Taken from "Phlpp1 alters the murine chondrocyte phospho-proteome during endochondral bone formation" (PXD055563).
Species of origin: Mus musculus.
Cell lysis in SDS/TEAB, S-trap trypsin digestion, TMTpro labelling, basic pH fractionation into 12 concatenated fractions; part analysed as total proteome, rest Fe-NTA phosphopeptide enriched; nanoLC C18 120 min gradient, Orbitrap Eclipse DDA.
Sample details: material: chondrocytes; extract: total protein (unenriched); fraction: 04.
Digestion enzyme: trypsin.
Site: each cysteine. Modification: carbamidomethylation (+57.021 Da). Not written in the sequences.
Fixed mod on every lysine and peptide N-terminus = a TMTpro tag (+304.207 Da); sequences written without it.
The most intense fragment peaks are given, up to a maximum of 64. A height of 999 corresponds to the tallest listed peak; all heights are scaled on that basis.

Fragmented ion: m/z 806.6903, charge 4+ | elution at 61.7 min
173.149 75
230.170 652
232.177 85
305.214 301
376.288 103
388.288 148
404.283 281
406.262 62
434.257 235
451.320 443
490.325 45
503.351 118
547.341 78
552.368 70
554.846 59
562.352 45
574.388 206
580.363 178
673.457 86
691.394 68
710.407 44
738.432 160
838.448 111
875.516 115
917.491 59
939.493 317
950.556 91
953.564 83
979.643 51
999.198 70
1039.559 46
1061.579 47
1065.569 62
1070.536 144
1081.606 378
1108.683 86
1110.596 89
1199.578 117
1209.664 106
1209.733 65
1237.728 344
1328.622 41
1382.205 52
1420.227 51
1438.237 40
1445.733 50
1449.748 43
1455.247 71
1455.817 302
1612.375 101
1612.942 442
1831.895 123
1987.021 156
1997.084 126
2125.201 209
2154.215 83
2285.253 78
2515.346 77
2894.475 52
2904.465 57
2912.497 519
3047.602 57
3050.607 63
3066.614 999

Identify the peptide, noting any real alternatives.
{"EIKEEPKEEEMTEEEK": 0.99}

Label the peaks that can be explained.
305.214 = whole tag; 406.262 = a1; 434.257 = b1; 451.320 = y1; 490.325 = b3++; 547.341 = b2; 554.846 = b4++; 562.352 = y2-H2O; 580.363 = y2; 691.394 = y3-H2O; 838.448 = y4; 917.491 = internal PKEEE; 939.493 = y5; 979.643 = b3; 1070.536 = y6; 1108.683 = b4; 1199.578 = y7; 1209.733 = a5; 1237.728 = b5; 1328.622 = y8; 1612.375 = precursor++; 1987.021 = y11; 2154.215 = b10; 2285.253 = b11; 2515.346 = b13

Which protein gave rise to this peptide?
Transcription elongation regulator 1 (Tcerg1, Q8CGF7), residues 503 to 518.